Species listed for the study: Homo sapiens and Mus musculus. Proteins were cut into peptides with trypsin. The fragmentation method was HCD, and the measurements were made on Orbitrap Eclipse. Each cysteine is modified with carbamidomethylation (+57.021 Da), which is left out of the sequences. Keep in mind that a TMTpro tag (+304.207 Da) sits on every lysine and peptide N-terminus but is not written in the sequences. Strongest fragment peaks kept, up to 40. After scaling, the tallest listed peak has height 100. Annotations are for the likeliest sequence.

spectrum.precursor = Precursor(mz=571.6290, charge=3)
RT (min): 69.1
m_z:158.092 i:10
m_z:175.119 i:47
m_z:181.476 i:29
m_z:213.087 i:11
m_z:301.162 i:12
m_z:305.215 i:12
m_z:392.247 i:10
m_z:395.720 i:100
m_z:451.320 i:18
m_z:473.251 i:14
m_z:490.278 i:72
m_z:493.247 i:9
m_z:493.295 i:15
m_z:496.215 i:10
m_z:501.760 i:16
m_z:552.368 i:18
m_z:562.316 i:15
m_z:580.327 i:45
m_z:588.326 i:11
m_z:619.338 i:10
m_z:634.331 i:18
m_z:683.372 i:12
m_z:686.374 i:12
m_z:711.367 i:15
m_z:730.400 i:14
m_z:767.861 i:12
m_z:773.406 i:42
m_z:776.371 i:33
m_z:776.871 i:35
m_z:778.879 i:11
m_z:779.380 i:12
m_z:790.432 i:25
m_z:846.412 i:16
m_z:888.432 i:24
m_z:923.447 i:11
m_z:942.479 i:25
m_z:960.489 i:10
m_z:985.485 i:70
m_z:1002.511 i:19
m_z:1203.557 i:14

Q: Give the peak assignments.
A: 175.119 (y1); 490.278 (y4); 790.432 (y7); 395.720 (y7^2); 1002.511 (y9); 501.760 (y9^2); 392.247 (b1); 493.295 (b2); 580.327 (b3); 711.367 (b4); 923.447 (b6); 158.092 (y1-NH3); 473.251 (y4-NH3); 686.374 (y6-NH3); 773.406 (y7-NH3); 888.432 (y8-NH3); 985.485 (y9-NH3); 493.247 (y9-NH3^2); 1203.557 (y11-NH3); 562.316 (b3-H2O); 683.372 (a4); 213.087 (internal PD); 301.162 (internal SGR); 305.215 (cleaved tag)

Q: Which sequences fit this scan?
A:
- STSMPDSGRPAFR (99%)

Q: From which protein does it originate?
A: Cyclin-dependent kinase 16 (Cdk16, Q04735, Mus musculus), residues 478 to 490.

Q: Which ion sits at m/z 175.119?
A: The ion at m/z 175.119 is y1, corresponding to the last residue (R), charge 1+.

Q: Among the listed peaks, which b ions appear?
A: b1, b2, b3, b4 and b6.